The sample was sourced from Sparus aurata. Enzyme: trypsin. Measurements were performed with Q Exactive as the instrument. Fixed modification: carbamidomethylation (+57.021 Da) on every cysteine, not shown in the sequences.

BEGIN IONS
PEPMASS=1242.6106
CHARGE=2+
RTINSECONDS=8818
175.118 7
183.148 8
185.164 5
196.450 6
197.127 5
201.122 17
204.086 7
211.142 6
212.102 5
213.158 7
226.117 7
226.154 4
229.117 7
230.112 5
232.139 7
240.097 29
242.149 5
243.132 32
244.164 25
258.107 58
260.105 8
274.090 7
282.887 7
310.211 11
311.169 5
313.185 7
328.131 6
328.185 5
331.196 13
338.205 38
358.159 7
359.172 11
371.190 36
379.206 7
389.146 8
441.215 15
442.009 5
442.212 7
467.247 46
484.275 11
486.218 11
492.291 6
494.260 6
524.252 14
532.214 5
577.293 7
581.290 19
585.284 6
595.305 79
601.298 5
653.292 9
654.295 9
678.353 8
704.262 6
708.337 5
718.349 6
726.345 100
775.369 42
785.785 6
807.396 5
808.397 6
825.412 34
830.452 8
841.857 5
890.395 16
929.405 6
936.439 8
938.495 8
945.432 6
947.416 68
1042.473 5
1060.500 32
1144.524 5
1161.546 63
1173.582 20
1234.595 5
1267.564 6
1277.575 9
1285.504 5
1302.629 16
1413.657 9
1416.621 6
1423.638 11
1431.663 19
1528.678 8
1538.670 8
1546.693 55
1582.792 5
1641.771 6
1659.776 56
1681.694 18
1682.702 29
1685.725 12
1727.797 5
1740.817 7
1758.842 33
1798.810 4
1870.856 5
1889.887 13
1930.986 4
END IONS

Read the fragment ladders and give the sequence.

Precursor m/z = 1242.6106, charge = 2+, neutral mass = 2483.207 Da.

From a start of water plus a proton (19.018), the y ions read from the C-terminal end:
y2 244.164: +225.146 = perhaps K + P (order unknown)
y3 331.196: +87.032 = S
y4 494.260: +163.064 = Y
y5 581.290: +87.030 = S
y6 718.349: +137.059 = H
y7 775.369: +57.020 = G
y8 890.395: +115.026 = D
y9 947.416: +57.021 = G
y10 1060.500: +113.084 = L/I
y11 1173.582: +113.082 = L/I
y12 1302.629: +129.047 = E
y13 1431.663: +129.034 = E
y14 1546.693: +115.030 = D
y15 1659.776: +113.083 = L/I
y16 1758.842: +99.066 = V
y17 1889.887: +131.045 = M
Delta (MH+ - last y): 594.33 = a gap of unknown composition

b series, N-terminal end first, starting from the mass of a proton (1.007):
b ion 338.205: +337.198 = a gap of unknown composition
b ion 467.247: +129.042 = E
b ion 595.305: +128.058 = Q
b ion 726.345: +131.040 = M
b ion 825.412: +99.067 = V
b ion 938.495: +113.083 = L/I

The steps fix <gap 337.198>EQMVLDEELLGDGHSYS<gap 225.146>, where a mass stands for residues that they leave open. L = Leu or Ile.

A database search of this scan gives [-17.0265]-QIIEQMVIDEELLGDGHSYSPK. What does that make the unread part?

[-17.0265]-QII weighs 337.200, for the gap of 337.198.
PK weighs 225.148, for the gap of 225.146.
The whole peptide comes to 2483.189 Da, against 2483.207 measured.

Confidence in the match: fairly high
Peaks accounted for: {"185.164": "int. VI-CO", "197.127": "a_2+", "201.122": "int. ID-CO", "213.158": "int. VI", "226.154": "y_2-H2O+", "229.117": "int. ID", "230.112": "int. EQ-CO", "240.097": "int. EQ-H2O", "243.132": "int. IE", "244.164": "y_2+", "258.107": "int. EQ", "260.105": "int. QM", "310.211": "a_3+", "313.185": "y_3-H2O+", "328.185": "int. VID", "331.196": "y_3+", "338.205": "b_3+", "358.159": "int. IDE", "359.172": "int. QMV", "371.190": "int. IEQ", "389.146": "int. EQM", "467.247": "b_4+", "484.275": "int. IIEQ", "494.260": "y_4+", "577.293": "b_5-H2O+", "581.290": "y_5+", "595.305": "b_5+", "708.337": "b_6-H2O+", "718.349": "y_6+", "726.345": "b_6+", "775.369": "y_7+", "807.396": "b_7-H2O+", "808.397": "b_7-H2O+ 13C", "825.412": "b_7+", "890.395": "y_8+", "929.405": "y_9-H2O+", "936.439": "y_17-H2O++", "938.495": "b_8+", "947.416": "y_9+", "1060.500": "y_10+", "1173.582": "y_11+", "1302.629": "y_12+", "1413.657": "y_13-H2O+", "1431.663": "y_13+", "1528.678": "y_14-H2O+", "1546.693": "y_14+", "1641.771": "y_15-H2O+", "1659.776": "y_15+", "1758.842": "y_16+", "1889.887": "y_17+"}